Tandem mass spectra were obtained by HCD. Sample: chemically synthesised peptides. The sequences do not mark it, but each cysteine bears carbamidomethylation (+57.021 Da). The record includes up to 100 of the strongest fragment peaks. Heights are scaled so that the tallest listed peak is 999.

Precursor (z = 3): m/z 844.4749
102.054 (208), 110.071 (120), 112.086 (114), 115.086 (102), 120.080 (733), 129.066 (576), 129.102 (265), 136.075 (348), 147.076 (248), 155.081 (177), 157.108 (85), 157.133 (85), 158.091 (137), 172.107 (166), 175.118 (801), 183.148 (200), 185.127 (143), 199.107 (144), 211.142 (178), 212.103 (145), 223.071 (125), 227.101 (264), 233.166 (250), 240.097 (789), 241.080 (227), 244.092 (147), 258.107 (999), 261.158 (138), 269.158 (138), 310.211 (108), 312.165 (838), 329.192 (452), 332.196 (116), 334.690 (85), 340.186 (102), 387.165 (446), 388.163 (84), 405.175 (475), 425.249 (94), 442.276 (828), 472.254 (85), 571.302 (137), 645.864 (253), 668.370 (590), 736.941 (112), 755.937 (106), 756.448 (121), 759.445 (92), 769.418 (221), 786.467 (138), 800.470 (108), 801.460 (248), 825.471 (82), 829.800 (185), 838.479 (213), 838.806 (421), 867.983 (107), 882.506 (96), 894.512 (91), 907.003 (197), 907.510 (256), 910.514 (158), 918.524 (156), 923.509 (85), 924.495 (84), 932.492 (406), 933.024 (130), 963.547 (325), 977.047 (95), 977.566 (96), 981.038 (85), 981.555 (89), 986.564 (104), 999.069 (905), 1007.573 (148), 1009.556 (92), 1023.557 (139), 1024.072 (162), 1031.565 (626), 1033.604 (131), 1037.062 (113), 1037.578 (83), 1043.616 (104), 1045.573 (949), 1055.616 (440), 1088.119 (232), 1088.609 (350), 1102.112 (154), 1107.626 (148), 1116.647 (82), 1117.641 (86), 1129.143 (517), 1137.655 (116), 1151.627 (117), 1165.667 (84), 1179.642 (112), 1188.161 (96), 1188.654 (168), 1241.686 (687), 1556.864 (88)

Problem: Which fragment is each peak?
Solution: 175.118: y1 | 329.192: y3 | 442.276: y4 | 668.370: y6 | 334.690: y6++ | 769.418: y7 | 1241.686: y11 | 755.937: y13++ | 1007.573: y17++ | 1137.655: y19++ | 801.460: y20+++ | 258.107: b2 | 405.175: b3 | 645.864: b10++ | 800.470: b13++ | 1045.573: b17++ | 1102.112: b18++ | 157.108: y1-H2O | 158.091: y1-NH3 | 312.165: y3-NH3 | 425.249: y4-NH3 | 825.471: y14-NH3++ | 907.003: y15-NH3++ | 963.547: y16-NH3++ | 999.069: y17-NH3++ | 1055.616: y18-NH3++ | 1129.143: y19-NH3++ | 240.097: b2-H2O | 241.080: b2-NH3 | 387.165: b3-H2O | 1037.062: b17-NH3++ | 102.054: a1 | 155.081: int. PG | 157.133: int. IA-CO | 183.148: int. PL-CO | 185.127: int. IA | 199.107: int. TP | 211.142: int. PL | 227.101: int. PE | 233.166: int. FI-CO | 261.158: int. FI | 310.211: int. PLV | 332.196: int. FIA | 340.186: int. PEL | 112.086: R-NH3 immonium | 120.080: F immonium | 136.075: Y immonium | 907.510: y15-NH3++ iso1

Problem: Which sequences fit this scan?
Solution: EQFIALYRLRPLVYTPELPGR
Conf.: 0.99
Other possibilities: nothing close